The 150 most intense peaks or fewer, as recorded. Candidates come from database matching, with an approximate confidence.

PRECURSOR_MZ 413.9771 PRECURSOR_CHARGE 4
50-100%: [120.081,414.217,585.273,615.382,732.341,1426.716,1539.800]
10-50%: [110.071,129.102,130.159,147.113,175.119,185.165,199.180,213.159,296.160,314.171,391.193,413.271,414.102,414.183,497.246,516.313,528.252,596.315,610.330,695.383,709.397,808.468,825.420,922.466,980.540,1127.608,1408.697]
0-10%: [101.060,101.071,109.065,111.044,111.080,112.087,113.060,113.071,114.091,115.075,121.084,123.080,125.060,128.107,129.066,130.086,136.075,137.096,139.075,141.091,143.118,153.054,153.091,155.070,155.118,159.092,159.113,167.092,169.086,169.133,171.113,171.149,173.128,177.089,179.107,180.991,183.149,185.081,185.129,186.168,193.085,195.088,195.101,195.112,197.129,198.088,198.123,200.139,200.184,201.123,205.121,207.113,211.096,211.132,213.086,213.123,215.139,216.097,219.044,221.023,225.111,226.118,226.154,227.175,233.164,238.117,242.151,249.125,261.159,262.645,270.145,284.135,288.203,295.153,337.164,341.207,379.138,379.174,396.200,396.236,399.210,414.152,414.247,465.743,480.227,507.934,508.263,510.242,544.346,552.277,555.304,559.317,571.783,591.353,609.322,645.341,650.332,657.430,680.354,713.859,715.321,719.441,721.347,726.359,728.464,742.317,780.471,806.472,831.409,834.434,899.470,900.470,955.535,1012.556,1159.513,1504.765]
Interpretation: ILQRPDVVFGHSER (confidence 99%)
Chemical formula: C73H117N23O21; Cleavages seen: 10 of 13; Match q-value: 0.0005; Order not fixed by the main ion series: Q3-R4, P5-D6, S12-E13
Fragment matches: 101.071 imm. Q | 110.071 imm. H | 112.087 imm. R-NH3 | 120.081 imm. F | 121.084 imm. F 13C | 167.092 GH-CO internal | 175.119 y1 | 195.088 GH internal | 199.180 a2 | 200.184 a2 13C | 213.086 PD internal | 227.175 b2 | 242.151 LQ internal | 284.135 y5-H2O 2+ | 314.171 DVV internal | 391.193 y3 | 465.743 y8 2+ | 497.246 QRPD internal | 510.242 y4-H2O | 528.252 y4 | 571.783 y10 2+ | 585.273 y5 | 713.859 y12 2+ | 715.321 y6-NH3 | 732.341 y6 | 831.409 y7 | 1408.697 y12-H2O | 1426.716 y12 | 1539.800 y13

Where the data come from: Sample source (organism): Nicotiana benthamiana. Recorded for this sample: material: leaf nuclear fractions and isolated Cajal bodies; extract: fluorescence-activated sorted nuclei and particles, crosslink reversed; method: label-free, Orbitrap Exploris 480, top20 HCD; pooled peak list. The enzyme used for digestion was trypsin. Multiply charged fragments may be listed at their singly charged m/z, since the data were charge-deconvoluted.